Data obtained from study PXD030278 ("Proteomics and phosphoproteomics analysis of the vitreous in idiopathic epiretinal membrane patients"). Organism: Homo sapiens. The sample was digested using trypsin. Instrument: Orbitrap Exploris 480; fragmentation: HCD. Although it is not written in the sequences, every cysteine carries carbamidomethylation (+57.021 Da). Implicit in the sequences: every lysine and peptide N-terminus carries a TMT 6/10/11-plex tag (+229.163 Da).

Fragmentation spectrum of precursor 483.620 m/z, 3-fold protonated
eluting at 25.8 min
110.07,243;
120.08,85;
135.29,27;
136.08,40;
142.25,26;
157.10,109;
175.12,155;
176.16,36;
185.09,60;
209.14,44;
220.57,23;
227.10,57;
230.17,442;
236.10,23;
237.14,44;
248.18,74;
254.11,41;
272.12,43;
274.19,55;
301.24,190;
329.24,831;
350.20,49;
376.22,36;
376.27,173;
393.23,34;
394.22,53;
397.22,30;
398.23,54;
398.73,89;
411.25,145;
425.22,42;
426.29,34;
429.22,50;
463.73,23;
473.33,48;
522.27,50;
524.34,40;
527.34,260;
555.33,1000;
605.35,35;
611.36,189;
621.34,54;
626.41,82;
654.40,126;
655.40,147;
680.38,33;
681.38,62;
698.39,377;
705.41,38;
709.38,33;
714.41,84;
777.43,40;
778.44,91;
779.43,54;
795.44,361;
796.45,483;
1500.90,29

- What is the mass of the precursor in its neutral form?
  1447.838 Da, found by subtracting 1.00728 from the m/z and multiplying the difference by 3.

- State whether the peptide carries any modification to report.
  The answer is no.

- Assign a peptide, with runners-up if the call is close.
  VPEVPSSLHVR [secure]

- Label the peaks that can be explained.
  - 110.07: imm. H
- 157.10: internal PS-CO
- 175.12: y1+
- 185.09: internal PS
- 209.14: internal HV-CO
- 227.10: internal PE
- 230.17: whole tag
- 237.14: internal HV
- 254.11: internal PSS-H2O
- 272.12: internal PSS
- 274.19: y2+
- 301.24: a1+
- 329.24: b1+
- 394.22: y3-NH3+
- 398.23: y7++
- 411.25: y3+
- 425.22: internal SSLH
- 426.29: b2+
- 522.27: internal PSSLH
- 527.34: a3+
- 555.33: b3+
- 611.36: y5+
- 626.41: a4+
- 654.40: b4+
- 680.38: y6-H2O+
- 698.39: y6+
- 777.43: y7-H2O+
- 795.44: y7+

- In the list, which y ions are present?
  y1, y2, y3, y5, y6 and y7.

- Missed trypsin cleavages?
  Zero missed sites.

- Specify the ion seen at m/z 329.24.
  m/z 329.24 is due to b1+, that is, the first residue (V), charge 1+.